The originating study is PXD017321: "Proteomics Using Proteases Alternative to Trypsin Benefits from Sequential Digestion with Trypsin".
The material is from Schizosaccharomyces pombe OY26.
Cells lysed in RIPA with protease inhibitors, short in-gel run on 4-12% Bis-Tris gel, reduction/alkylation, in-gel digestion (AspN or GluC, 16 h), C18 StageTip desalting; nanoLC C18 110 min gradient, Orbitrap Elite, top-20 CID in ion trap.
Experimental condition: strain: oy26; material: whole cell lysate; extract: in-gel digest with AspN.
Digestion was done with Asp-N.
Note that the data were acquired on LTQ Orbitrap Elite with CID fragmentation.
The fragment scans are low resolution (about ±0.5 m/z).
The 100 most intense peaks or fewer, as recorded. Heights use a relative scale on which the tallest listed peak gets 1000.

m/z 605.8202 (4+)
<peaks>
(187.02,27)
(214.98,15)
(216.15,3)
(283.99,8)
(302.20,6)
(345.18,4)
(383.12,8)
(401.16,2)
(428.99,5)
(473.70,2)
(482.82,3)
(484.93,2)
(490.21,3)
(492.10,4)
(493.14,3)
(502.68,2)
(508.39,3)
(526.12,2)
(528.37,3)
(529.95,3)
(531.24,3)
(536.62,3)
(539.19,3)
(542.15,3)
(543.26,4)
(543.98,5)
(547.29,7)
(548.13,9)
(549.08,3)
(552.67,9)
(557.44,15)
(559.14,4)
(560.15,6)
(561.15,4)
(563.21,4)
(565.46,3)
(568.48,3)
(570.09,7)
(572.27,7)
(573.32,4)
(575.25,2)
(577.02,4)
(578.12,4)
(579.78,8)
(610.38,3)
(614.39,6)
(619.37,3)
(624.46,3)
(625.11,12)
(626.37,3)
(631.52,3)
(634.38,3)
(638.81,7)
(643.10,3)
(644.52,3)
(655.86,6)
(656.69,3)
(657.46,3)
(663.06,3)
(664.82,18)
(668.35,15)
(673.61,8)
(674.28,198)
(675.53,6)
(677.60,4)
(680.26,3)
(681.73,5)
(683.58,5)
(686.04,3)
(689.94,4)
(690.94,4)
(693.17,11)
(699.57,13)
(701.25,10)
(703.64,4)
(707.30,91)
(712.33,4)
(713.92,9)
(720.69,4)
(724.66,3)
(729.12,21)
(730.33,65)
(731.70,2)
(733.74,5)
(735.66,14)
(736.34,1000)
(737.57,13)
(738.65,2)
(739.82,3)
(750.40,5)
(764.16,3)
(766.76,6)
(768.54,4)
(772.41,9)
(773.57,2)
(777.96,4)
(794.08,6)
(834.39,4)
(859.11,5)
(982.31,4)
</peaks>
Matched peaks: 729.12 -> y13²⁺ | 674.28 -> y17³⁺ | 707.30 -> y18³⁺ | 736.34 -> y19³⁺ | 187.02 -> a2
ID: DVSVFRMEETLQEGVKNIARV
How sure: highly likely, 90%
Formula: C104H174N30O34S; Monoisotopic mass: 2419.2529 Da; Mass error: -0.5 ppm; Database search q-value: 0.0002; From protein: Probable succinate dehydrogenase [ubiquinone] flavoprotein subunit, mitochondrial (sdh1, Q9UTJ7); Residues: 516-536; Organism: Schizosaccharomyces pombe; Neutral mass: 2419.252 Da